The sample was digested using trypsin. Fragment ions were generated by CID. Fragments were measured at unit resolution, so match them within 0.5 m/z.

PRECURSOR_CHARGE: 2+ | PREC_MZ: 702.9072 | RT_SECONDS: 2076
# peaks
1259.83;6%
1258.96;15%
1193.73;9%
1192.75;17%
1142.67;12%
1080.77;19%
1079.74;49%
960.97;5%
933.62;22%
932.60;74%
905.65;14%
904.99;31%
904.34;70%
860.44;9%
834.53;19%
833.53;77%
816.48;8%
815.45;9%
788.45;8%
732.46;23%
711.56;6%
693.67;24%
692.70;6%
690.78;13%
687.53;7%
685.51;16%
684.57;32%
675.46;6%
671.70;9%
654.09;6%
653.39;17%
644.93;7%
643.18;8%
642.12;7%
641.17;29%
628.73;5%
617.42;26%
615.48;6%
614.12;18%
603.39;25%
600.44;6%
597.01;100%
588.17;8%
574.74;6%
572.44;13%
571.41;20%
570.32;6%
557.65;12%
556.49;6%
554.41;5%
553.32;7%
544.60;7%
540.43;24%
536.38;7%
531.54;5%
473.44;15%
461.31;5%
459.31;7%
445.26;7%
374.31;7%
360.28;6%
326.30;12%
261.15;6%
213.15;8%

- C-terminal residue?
  It is lysine (K).

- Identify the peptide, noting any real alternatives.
  1. VLLFVTDNEKVK | 99%

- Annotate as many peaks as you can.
  y3 +KVK	374.31
y5 +NE	617.42
y6 +D	732.46
y7 +T	833.53
y8 +V	932.60
y9 +F	1079.74
y9++	540.43
y10 +L	1192.75
y10++	597.01
y11++ +L	653.39
b2 +VL	213.15
b3 +L	326.30
b4 +F	473.44
b5 +V	572.44
b7 +TD	788.45
y5-NH3	600.44
y7-H2O	815.45
b10-NH3	1142.67
a5	544.60
y7 M+1	834.53
y8 M+1	933.62
y9 M+1	1080.77
y10 M+1	1193.73

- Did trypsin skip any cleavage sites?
  The enzyme failed to cut after K10, giving a count of 1.

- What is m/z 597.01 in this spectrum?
  The annotation at m/z 597.01 is y10++, which stands for the last 10 residues (LFVTDNEKVK), charge 2+.